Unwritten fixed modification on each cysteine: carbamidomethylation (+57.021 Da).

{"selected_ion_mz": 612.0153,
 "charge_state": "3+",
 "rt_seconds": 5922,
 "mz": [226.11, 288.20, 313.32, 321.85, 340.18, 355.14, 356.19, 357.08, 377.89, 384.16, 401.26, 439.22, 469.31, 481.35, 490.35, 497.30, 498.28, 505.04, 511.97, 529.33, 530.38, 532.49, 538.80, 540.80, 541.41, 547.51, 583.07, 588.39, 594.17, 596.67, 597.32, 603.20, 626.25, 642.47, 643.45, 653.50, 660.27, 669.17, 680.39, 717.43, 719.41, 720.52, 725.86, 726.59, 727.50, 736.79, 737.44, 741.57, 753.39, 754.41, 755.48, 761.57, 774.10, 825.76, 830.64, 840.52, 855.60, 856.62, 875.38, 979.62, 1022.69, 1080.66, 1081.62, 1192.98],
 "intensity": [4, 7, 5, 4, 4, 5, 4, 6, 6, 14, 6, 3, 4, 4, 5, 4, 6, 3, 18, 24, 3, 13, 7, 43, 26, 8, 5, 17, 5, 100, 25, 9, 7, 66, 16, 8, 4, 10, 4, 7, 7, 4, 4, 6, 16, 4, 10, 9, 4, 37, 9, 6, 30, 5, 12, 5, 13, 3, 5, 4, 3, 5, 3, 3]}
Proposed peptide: LAQANQQPQNVLQLLR
Probability correct: 99%
Cleavages seen: 12 of 15; Measured neutral mass: 1833.024 Da; Termini: one end was not made by the enzyme
Assignments:
288.20: y(2)
313.32: b(3)
321.85: y(5)++
384.16: b(4)
401.26: y(3)
490.35: b(9)++
498.28: b(5)
529.33: y(4)
530.38: y(4) M+1
532.49: y(9)-NH3++
540.80: y(9)++
547.51: b(10)++
596.67: b(11)++
626.25: b(6)
642.47: y(5)
643.45: y(5) M+1
653.50: b(12)++
669.17: y(11)++
725.86: y(12)++
737.44: b(7)-NH3
741.57: y(6)
754.41: b(7)
755.48: b(7) M+1
761.57: y(13)++
774.10: b(14)++
830.64: b(15)++
855.60: y(7)
856.62: y(7) M+1
979.62: b(9)
1080.66: y(9)
1081.62: y(9) M+1

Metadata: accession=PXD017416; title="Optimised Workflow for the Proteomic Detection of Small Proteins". Origin (species): Bacillus subtilis subsp. subtilis str. 168. Sample details: strain: 168 trp+; material: cells; extract: trypsin digest; method: LTQ Orbitrap Elite, CID. enzyme=trypsin. MS2 fragmentation method: CID. Fragment masses are of low resolution, good to about 0.5 m/z.